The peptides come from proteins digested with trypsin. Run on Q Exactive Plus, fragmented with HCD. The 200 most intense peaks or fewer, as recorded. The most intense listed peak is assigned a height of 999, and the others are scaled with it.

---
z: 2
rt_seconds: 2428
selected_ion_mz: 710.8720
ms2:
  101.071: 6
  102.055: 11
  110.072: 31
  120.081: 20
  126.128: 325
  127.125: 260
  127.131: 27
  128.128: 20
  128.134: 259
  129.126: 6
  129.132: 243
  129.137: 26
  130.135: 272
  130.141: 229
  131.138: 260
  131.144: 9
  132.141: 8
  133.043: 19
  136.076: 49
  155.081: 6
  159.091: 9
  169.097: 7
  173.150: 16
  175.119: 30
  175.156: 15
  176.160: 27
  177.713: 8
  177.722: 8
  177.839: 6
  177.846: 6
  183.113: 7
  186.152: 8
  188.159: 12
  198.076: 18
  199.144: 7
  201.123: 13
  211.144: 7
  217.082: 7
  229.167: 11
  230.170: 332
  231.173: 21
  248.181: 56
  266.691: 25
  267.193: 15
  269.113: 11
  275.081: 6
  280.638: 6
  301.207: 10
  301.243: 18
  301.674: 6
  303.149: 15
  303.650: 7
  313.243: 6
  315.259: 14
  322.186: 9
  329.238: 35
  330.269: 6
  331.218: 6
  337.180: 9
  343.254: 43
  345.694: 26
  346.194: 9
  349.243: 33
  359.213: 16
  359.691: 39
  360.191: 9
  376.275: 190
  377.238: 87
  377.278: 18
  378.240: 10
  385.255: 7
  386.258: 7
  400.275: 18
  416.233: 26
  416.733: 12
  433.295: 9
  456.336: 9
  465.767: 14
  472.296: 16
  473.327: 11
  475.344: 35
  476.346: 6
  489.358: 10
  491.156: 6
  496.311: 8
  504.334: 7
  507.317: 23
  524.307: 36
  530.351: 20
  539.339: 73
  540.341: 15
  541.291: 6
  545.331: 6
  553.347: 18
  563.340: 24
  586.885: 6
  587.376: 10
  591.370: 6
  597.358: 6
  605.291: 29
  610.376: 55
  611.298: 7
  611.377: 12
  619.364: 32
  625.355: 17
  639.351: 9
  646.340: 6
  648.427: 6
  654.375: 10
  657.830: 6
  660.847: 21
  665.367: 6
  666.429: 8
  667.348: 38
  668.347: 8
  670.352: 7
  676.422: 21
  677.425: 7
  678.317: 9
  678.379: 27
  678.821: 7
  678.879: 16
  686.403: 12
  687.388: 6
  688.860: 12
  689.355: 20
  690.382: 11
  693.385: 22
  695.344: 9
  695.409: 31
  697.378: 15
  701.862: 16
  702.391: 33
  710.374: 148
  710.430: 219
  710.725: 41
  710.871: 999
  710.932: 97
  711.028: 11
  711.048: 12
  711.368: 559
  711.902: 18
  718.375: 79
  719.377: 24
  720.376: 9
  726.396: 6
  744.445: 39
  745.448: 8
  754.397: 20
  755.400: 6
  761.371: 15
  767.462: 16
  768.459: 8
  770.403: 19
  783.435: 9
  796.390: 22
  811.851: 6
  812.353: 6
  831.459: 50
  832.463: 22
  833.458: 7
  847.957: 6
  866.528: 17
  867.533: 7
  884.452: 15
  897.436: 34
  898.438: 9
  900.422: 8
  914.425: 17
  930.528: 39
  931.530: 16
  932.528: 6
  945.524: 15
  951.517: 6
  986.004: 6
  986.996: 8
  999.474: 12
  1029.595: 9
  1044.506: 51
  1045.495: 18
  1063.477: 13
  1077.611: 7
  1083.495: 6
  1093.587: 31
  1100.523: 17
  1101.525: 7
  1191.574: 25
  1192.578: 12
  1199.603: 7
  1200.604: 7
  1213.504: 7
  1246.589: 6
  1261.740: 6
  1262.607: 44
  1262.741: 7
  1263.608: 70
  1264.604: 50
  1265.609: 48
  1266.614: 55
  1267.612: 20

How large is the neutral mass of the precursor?
1419.729 Da, the result of (m/z minus 1.00728) times 2.

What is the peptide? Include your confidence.
* [+229.1629]-FFTEC[+57.0215]MK[+229.1629]: 0.99

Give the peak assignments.
102.055 (immonium E), 120.081 (immonium F), 126.128 (reporter ion), 127.125 (reporter ion), 127.131 (reporter ion), 128.128 (reporter ion), 128.134 (reporter ion), 129.126 (reporter ion), 129.132 (reporter ion), 129.137 (reporter ion), 130.135 (reporter ion), 130.141 (reporter ion), 131.138 (reporter ion), 131.144 (reporter ion), 132.141 (reporter ion isotope), 133.043 (immonium C(cam)), 230.170 (whole tag), 231.173 (whole tag isotope), 349.243 (a1), 376.275 (y1), 377.238 (b1), 377.278 (y1 isotope), 378.240 (b1 isotope), 496.311 (a2), 507.317 (y2), 524.307 (b2), 597.358 (a3), 625.355 (b3), 667.348 (y3), 668.347 (y3 isotope), 701.862 (precursor-H2O^2), 710.871 (precursor^2), 754.397 (b4), 755.400 (b4 isotope), 796.390 (y4), 897.436 (y5), 898.438 (y5 isotope), 914.425 (b5), 1044.506 (y6)
Likely also present: [+229.1629]-LGYLPGDVK[+229.1629]/2 at m/z 710.43, with 400.275 (b2), 475.344 (y2), 563.340 (b3), 676.422 (b4), 744.445 (y5), 945.524 (b7), 1077.611 (y8)